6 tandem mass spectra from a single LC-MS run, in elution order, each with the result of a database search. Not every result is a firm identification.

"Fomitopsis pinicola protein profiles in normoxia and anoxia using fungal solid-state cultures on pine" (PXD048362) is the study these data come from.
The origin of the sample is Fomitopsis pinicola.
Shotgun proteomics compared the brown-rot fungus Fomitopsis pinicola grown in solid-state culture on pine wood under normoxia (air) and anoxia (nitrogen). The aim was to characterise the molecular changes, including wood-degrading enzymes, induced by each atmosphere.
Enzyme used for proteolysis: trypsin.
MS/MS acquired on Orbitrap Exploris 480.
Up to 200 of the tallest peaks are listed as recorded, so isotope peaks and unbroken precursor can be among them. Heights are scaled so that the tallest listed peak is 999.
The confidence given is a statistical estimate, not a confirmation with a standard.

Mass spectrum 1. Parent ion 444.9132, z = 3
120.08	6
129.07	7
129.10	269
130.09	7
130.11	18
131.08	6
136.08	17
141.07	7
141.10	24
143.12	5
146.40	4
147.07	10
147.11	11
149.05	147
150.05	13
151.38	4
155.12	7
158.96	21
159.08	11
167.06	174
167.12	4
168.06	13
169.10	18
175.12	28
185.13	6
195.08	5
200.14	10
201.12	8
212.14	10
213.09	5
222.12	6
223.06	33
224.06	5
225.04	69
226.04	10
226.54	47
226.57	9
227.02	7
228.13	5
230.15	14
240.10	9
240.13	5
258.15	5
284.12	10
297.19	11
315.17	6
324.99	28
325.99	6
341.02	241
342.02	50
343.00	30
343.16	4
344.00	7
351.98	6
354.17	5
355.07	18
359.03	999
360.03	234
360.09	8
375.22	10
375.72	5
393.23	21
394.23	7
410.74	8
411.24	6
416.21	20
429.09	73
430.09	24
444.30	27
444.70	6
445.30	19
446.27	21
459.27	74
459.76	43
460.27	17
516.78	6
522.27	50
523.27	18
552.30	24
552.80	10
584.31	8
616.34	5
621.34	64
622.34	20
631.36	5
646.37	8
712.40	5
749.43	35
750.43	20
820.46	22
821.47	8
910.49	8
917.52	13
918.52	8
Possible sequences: {"TKADPAKVEAFR": "probable"}
Calculated mass: 1331.7197 Da | Backbone bonds with an ion: 10 of 11 | From protein: Phosphoglycerate kinase (FOMPIDRAFT_1029596, S8EB38) | Location: 139-150
Peak identities:
- y1, 175.12
- y3, 393.23
- y4, 522.27
- y5, 621.34
- y6, 749.43
- y6²⁺, 375.22
- y7²⁺, 410.74
- y8, 917.52
- y8²⁺, 459.27
- y9²⁺, 516.78
- y10²⁺, 552.30
- y11²⁺, 616.34
- b2, 230.15
- b4, 416.21
- b6, 584.31
- b7, 712.40
- b2-H2O, 212.14
- Imm-F, 120.08
- y3 iso1, 394.23
- y7²⁺ iso1, 411.24
- y8²⁺ iso1, 459.76
- y8²⁺ iso2, 460.27
- y4 iso1, 523.27
- y10²⁺ iso1, 552.80
- y5 iso1, 622.34
- y6 iso1, 750.43
- y8 iso1, 918.52

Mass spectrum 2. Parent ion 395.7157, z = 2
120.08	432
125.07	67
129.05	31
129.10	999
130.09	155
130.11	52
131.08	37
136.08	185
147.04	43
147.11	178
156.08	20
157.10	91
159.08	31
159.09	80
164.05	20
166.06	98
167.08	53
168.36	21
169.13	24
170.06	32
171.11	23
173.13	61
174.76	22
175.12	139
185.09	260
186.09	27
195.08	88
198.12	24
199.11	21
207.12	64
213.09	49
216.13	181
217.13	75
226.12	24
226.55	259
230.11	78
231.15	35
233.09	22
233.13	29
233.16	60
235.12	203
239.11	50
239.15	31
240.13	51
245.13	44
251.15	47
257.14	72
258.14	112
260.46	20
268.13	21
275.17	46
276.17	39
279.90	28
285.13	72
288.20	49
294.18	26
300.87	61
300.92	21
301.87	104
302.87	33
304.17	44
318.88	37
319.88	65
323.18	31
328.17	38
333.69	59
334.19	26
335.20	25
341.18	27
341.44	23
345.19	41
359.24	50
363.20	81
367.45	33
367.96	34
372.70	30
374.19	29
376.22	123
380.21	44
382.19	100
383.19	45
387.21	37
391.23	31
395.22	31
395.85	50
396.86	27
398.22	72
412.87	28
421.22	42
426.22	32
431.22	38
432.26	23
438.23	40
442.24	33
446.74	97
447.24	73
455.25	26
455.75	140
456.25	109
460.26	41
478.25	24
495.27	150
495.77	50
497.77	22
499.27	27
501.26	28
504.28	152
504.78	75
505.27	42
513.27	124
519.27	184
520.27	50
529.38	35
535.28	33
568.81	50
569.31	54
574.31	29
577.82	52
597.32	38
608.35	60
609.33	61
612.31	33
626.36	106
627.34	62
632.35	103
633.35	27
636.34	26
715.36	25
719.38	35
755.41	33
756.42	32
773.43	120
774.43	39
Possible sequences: {"ASLC(+57.02)ALR": "probable"}
Calculated mass: 789.4167 Da | Backbone bonds with an ion: 5 of 6
Peak identities:
- y1, 175.12
- y2, 288.20
- y3, 359.24
- y4, 519.27
- b2, 159.08
- y4-H2O, 501.26
- a2, 131.08
- y4 iso1, 520.27

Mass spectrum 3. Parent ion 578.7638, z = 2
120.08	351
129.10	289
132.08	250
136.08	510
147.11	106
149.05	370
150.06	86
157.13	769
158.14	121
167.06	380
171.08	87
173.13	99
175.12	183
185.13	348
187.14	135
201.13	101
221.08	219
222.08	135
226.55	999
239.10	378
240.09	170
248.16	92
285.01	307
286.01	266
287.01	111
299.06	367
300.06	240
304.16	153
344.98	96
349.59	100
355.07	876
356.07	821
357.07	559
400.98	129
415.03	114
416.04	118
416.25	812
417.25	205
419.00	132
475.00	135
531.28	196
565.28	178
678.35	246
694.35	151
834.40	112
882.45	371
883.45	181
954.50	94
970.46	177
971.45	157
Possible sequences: {"NC(+57.02)GFINFER": "probable"}
Calculated mass: 1155.5131 Da | Backbone bonds with an ion: 5 of 8
Peak identities:
- y1, 175.12
- y2, 304.16
- y4, 565.28
- y5, 678.35
- y7, 882.45
- Imm-F, 120.08
- y7 iso1, 883.45

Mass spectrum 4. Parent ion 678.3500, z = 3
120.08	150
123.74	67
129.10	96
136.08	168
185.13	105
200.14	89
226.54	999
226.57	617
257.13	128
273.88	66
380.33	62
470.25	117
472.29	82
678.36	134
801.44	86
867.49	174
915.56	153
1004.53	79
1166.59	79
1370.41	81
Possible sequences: {"AANIVNHFYTTAFLHGTR": "possible"}
Peak identities:
- y4, 470.25
- y7, 801.44
- y10, 1166.59
- b3, 257.13
- Imm-F, 120.08
- Imm-Y, 136.08

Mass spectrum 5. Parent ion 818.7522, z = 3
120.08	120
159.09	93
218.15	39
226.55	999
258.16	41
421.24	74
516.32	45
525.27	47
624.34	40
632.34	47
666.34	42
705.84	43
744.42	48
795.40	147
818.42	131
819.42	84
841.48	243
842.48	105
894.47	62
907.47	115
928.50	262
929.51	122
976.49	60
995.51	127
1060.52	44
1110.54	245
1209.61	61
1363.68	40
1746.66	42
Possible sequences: {"LGTLHAWQSFGDNVSPDIQAVAK": "probable"}
Calculated mass: 2453.2339 Da | Backbone bonds with an ion: 5 of 22 | From protein: HECT-type E3 ubiquitin transferase (FOMPIDRAFT_1035633, S8FNX7) | Location: 269-291
Peak identities:
- y2, 218.15
- y5, 516.32
- y7, 744.42
- y8, 841.48
- y8²⁺, 421.24
- b8, 907.47
- b9-H2O, 976.49
- b20-H2O²⁺, 1060.52
- b21-NH3²⁺, 1110.54
- PDIQA internal, 525.27
- PDIQAV internal, 624.34
- Imm-F, 120.08
- Imm-W, 159.09
- y8 iso1, 842.48

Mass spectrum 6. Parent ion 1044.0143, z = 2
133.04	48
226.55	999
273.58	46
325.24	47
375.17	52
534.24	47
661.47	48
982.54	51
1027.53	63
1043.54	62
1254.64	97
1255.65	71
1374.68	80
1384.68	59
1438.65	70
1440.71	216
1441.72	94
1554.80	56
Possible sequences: {"SGNQFLGEGGLQDIYYGIR": "possible"}
Peak identities:
- y8, 1027.53
- y11, 1254.64
- y13, 1440.71
- b5, 534.24
- y11 iso1, 1255.65
- y13 iso1, 1441.72